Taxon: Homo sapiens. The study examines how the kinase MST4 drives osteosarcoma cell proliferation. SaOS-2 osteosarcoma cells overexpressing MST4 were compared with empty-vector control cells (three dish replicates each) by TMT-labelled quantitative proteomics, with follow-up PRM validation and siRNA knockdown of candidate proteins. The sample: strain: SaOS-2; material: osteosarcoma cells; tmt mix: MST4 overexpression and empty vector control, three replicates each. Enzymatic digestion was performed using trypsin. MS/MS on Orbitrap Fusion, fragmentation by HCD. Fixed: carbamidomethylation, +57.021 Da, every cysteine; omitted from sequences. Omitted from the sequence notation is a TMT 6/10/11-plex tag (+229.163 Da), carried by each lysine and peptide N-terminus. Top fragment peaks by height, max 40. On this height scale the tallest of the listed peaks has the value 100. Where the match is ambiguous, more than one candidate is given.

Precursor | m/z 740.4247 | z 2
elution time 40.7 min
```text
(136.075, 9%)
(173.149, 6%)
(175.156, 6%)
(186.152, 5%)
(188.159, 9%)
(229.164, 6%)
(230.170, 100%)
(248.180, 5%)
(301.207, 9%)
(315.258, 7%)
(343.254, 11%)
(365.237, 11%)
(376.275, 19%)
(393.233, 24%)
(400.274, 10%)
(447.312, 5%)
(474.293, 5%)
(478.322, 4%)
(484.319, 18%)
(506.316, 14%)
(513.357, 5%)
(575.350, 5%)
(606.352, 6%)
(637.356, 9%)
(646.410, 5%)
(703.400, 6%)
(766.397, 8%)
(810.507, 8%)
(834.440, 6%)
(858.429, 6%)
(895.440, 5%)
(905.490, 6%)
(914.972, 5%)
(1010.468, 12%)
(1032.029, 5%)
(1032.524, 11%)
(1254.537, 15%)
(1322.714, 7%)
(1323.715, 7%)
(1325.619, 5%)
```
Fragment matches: 376.275 -> y1 +K, 447.312 -> y2 +A, 646.410 -> y4 +AQ, 343.254 -> b1 +L, 474.293 -> b2 +M, 703.400 -> b4 +TQ, 834.440 -> b5 +M, 315.258 -> a1, 230.170 -> intact tag
Likeliest peptide: LMTQMAQAK
Confidence: high, 99%
Elemental formula: C58[13C]8H116N14[15N]2O17S2 | Calculated monoisotopic mass: 1478.8355 Da | Precursor mass error: -0.4 ppm | Intensity explained: 39% | Backbone bonds with an ion: 6 of 8 | From protein: Tripartite motif-containing protein 44 (TRIM44, Q96DX7) | Residues: 306-314 | Observed mass: 1478.835 Da | Stretches of unproven order: T3-Q4, A6-Q7